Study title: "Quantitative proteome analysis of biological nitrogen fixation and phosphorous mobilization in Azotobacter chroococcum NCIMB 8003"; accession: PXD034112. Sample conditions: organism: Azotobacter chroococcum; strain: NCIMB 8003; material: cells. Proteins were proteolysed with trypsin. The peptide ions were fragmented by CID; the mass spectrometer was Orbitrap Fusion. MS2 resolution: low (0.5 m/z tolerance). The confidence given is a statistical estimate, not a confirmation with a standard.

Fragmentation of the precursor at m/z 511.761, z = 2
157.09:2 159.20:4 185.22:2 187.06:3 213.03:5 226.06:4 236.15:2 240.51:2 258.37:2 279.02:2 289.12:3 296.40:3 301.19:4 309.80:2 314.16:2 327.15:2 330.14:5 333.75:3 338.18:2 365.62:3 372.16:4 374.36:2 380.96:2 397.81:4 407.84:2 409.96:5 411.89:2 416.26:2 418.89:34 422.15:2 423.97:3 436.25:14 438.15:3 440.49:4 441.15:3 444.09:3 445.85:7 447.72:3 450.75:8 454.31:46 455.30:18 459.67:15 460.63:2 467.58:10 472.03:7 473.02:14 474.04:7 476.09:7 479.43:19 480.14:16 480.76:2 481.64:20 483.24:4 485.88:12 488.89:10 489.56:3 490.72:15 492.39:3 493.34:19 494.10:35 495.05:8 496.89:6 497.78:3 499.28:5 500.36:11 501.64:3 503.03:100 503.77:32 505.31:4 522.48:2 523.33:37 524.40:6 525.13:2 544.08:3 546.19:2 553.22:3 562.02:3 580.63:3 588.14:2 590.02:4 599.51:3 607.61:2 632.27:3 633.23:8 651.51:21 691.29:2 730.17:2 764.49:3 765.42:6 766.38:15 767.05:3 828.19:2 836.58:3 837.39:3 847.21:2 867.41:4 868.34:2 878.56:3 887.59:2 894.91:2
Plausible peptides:
- DAANKSFNR (very strong, 99%)
Mods: none
Molecular formula: C42H67N15O15
Bonds covered: 7 of 8
Fragment annotation: a2+ = 159.20 | b2+ = 187.06 | y2+ = 289.12 | b4+ = 372.16 | y7++ = 418.89 | y3+ = 436.25 | y8++ = 454.31 | b5+ = 500.36 | precursor-H2O++ = 503.03 | y4-H2O+ = 505.31 | y4+ = 523.33 | y4+ isotope = 524.40 | y5+ = 651.51 | y6+ = 765.42 | y7+ = 836.58